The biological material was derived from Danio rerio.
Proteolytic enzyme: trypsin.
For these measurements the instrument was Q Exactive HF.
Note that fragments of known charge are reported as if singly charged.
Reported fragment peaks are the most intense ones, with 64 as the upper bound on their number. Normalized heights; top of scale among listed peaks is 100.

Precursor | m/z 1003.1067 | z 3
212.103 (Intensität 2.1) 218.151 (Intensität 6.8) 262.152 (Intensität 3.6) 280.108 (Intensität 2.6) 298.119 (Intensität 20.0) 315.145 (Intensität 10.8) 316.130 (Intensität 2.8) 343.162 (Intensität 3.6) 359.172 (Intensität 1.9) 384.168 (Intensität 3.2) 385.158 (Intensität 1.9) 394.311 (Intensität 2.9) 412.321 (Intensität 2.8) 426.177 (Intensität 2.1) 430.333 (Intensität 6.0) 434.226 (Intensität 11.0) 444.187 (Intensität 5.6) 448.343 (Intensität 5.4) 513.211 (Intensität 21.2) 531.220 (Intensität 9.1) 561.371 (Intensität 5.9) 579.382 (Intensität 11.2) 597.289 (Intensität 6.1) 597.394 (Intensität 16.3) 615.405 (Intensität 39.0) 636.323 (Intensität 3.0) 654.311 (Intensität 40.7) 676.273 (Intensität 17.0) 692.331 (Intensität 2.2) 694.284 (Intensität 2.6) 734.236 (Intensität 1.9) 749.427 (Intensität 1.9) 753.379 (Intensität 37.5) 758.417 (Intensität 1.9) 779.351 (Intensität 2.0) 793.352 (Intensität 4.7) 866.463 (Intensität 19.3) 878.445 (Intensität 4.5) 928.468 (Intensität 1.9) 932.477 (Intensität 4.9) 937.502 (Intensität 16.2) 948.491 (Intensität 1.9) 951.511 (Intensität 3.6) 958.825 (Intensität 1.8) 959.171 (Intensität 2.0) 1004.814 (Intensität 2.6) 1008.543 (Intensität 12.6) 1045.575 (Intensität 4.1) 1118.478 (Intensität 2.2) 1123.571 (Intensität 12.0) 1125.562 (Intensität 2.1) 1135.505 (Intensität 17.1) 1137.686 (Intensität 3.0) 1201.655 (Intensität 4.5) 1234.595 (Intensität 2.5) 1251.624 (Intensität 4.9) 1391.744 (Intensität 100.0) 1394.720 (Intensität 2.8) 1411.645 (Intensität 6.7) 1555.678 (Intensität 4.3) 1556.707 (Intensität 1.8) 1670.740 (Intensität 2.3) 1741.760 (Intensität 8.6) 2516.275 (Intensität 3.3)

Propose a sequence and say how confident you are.
1. (ac)-SWQSYVDNLMADGSC(cam)QDAAIVGYTDAK, probability 99%

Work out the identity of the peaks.
- 218.151: y2
- 434.226: y4
- 597.289: y5
- 654.311: y6
- 753.379: y7
- 866.463: y8
- 937.502: y9
- 1008.543: y10
- 1123.571: y11
- 1251.624: y12
- 1411.645: y13
- 1670.740: y16
- 1741.760: y17
- 316.130: b2
- 444.187: b3
- 531.220: b4
- 694.284: b5
- 793.352: b6
- 1135.505: b9
- 1234.595: y12-NH3
- 298.119: b2-H2O
- 426.177: b3-H2O
- 513.211: b4-H2O
- 676.273: b5-H2O
- 1118.478: b9-NH3
- 315.145: WQ internal
- 343.162: DNL internal

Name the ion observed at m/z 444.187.
The m/z 444.187 peak is b3, meaning the first 3 residues (SWQ), charge 1+.